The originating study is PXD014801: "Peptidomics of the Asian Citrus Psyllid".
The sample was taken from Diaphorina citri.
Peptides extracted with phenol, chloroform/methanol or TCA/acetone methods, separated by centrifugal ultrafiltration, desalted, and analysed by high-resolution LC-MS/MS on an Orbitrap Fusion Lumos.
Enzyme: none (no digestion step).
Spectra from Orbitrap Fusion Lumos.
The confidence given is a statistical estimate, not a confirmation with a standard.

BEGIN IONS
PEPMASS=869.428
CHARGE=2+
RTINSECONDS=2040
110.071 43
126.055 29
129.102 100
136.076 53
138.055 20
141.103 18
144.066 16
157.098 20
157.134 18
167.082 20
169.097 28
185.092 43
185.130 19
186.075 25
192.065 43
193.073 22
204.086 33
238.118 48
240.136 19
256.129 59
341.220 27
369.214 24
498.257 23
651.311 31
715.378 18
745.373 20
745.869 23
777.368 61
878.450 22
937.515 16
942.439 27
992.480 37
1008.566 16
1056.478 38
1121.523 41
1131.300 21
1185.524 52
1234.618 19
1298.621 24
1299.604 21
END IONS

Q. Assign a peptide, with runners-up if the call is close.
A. LAPSALENYQTM[+15.9949]LRD
Certainty: 99%

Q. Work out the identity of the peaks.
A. 651.311 (y5), 942.439 (y7), 1056.478 (y8), 1185.524 (y9), 1298.621 (y10), 777.368 (y13(2+)), 185.130 (b2), 369.214 (b4), 715.378 (y6-CH4SO), 992.480 (y8-CH4SO), 1121.523 (y9-CH4SO), 745.373 (y13-CH4SO(2+)), 157.134 (a2), 341.220 (a4), 238.118 (internal-APS-H2O), 256.129 (internal-APS), 498.257 (internal-PSALE), 136.076 (Y immonium), 745.869 (y13-CH4SO(2+) isotope)

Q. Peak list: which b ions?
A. b2 and b4.

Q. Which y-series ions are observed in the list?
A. y5, y7, y8, y9, y10 and y13.

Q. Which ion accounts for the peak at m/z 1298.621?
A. Ion y10 is the peak at m/z 1298.621: the last 10 residues (LENYQTMLRD), charge 1+.

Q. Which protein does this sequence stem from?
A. Allergen Cr-PI (LOC103514781, A0A1S4EI64), residues 530 to 544.